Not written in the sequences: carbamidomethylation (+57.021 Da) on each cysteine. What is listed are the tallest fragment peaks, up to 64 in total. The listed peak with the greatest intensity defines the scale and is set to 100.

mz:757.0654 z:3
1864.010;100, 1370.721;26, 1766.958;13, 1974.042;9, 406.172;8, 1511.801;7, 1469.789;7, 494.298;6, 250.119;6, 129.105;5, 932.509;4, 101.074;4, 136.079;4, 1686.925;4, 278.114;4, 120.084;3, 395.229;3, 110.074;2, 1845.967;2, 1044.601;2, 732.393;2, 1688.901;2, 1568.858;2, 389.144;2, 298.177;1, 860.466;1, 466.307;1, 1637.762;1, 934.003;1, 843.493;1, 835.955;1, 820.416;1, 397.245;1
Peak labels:
ion	m/z
y9	1044.601
y13	1370.721
y14 +V	1469.789
y15 +V	1568.858
y17 +PT	1766.958
y18 +P	1864.010
y18++	932.509
b2 +NY	278.114
b3 +Q	406.172
b3-NH3	389.144
b19-H2O	1974.042
a2	250.119
internal-PTV	298.177
internal-PPTV	395.229
internal-PTVV	397.245
internal-PPTVV	494.298
Interpretation: NYQPPTVVPGGDLAKVQRAVC 0.90
Molecular formula: C99H161N29O30S | Precursor mass error: +2.6 ppm | Bond coverage: 7 of 20 | Observed mass: 2268.174 Da

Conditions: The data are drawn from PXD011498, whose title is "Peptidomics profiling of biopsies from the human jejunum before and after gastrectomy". Taxon: Homo sapiens. Experimental condition: material: jejunum biopsy tissue; extract: peptides, guanidine HCl homogenate, acetonitrile precipitation, HLB solid phase extraction, reduced and alkylated. Keep in mind that nobody digested this sample with a protease before measuring it. Acquired on Q Exactive.